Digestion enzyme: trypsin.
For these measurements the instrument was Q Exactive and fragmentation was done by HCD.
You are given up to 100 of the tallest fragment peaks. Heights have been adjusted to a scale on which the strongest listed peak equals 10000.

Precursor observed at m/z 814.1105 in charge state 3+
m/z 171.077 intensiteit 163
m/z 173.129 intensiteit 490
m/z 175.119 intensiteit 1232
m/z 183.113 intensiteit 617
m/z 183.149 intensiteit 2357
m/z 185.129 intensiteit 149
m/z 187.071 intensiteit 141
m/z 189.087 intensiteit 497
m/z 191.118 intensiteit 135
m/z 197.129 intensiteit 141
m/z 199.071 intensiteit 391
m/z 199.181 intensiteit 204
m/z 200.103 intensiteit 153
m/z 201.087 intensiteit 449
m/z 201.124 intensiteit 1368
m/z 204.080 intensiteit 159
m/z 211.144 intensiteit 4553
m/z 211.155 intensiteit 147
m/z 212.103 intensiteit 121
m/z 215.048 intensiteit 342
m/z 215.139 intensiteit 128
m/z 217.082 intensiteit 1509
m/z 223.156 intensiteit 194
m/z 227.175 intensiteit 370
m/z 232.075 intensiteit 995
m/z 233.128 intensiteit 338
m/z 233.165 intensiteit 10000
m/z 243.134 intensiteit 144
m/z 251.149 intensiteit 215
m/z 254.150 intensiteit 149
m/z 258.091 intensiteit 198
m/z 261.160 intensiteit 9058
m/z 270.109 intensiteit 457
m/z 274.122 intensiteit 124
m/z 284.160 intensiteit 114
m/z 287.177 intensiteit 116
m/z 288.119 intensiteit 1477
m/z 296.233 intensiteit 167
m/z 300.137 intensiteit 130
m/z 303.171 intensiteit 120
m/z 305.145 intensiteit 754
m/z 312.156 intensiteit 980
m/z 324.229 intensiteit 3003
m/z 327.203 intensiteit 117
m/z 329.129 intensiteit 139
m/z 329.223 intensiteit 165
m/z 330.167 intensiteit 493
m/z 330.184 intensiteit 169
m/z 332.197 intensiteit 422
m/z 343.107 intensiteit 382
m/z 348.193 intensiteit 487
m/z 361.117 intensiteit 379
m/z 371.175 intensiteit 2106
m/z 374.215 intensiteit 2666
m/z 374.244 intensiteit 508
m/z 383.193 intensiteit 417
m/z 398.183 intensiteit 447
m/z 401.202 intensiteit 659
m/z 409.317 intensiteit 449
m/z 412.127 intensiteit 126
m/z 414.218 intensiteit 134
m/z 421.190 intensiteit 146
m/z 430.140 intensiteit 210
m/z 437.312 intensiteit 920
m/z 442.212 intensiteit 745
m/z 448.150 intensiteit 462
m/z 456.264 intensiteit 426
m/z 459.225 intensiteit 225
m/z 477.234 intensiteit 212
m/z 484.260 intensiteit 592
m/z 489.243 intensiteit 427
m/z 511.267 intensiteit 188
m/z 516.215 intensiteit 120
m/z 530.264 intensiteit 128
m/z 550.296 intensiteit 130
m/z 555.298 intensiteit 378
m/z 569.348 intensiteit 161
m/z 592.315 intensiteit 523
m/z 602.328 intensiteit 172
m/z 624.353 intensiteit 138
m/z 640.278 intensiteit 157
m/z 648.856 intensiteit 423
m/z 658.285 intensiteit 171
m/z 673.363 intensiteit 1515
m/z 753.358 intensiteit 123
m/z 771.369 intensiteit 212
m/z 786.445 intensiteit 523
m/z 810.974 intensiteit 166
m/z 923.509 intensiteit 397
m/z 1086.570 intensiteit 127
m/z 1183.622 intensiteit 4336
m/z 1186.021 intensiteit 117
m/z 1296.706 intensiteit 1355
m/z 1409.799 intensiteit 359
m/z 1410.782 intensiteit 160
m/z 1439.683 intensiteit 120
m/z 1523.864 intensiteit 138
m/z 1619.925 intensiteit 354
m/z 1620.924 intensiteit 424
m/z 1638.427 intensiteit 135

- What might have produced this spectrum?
  LFISEAC(cam)PLILPYHIALDQAR [high]

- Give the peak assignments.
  {"int. IS-CO": 173.129, "y(1)": 175.119, "int. IS-H2O": 183.113, "int. PL-CO": 183.149, "int. IA": 185.129, "int. SE-CO": 189.087, "int. SE-H2O": 199.071, "int. LI-CO": 199.181, "int. QA": 200.103, "int. EA": 201.087, "int. IS": 201.124, "int. AC(cam)-CO": 204.080, "int. PL": 211.144, "int. SE": 217.082, "int. HI-CO": 223.156, "int. LI": 227.175, "int. AC(cam)": 232.075, "a(2)": 233.165, "int. HI": 251.149, "int. C(cam)P": 258.091, "b(2)": 261.160, "int. SEA-H2O": 270.109, "int. SEA": 288.119, "int. ISE-H2O": 312.156, "int. PLI": 324.229, "int. AC(cam)P": 329.129, "int. ISE": 330.167, "int. FIS-H2O": 330.184, "int. EAC(cam)-H2O": 343.107, "int. FIS": 348.193, "int. EAC(cam)": 361.117, "int. C(cam)PL": 371.175, "y(3)": 374.215, "b(3)": 374.244, "int. PYH": 398.183, "int. ISEA": 401.202, "int. PLIL": 437.312, "int. AC(cam)PL": 442.212, "int. SEAC(cam)": 448.150, "int. FISE": 477.234, "int. C(cam)PLI": 484.260, "y(4)": 489.243, "int. LPYH": 511.267, "y(10)++": 592.315, "y(5)": 602.328, "y(11)++": 648.856, "y(6)": 673.363, "y(7)": 786.445, "y(8)": 923.509, "y(9)": 1086.570, "y(10)": 1183.622, "y(11)": 1296.706, "y(12)": 1409.799, "y(14)": 1619.925, "y(14) 13C": 1620.924}

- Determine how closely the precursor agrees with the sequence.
  Expected m/z 814.1068; deviation +4.6 ppm.